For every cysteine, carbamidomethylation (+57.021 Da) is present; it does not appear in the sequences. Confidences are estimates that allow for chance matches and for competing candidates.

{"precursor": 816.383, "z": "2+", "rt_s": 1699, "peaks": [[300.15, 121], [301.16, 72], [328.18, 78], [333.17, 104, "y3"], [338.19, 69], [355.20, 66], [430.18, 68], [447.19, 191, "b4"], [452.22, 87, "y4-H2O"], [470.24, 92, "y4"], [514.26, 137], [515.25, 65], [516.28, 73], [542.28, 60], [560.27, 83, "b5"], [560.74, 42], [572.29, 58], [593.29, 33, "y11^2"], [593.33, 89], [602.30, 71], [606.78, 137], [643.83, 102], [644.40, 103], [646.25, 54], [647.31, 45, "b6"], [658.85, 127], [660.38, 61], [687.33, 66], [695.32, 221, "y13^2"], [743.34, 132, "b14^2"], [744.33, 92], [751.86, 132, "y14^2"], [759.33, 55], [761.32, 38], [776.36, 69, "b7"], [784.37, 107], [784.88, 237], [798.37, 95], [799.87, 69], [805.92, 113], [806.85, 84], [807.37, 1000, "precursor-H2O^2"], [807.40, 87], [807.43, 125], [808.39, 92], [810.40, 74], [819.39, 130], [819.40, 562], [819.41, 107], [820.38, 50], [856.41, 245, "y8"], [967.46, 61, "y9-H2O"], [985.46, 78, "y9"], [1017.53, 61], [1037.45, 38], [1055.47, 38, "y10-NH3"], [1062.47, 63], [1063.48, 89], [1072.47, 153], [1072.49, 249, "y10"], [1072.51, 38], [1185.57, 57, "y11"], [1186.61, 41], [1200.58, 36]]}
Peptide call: ELGM[+15.9949]ISEGEVTHEGK
Match probability: 99%
Modifications: oxidation on M4; Chemical formula: C67H110N18O27S; Calculated mass: 1630.7509 Da; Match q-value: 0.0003; Protein: Potassium-transporting ATPase ATP-binding subunit (NEF87_001576, A0ABY6HPD0); Location: 603-617; Measured neutral mass: 1630.751 Da; Order taken from the database: G3-M4, G8-T11, E13-G14

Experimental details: Species of origin: Candidatus Lokiarchaeum ossiferum. Digested with trypsin. Note that the instrument was timsTOF HT.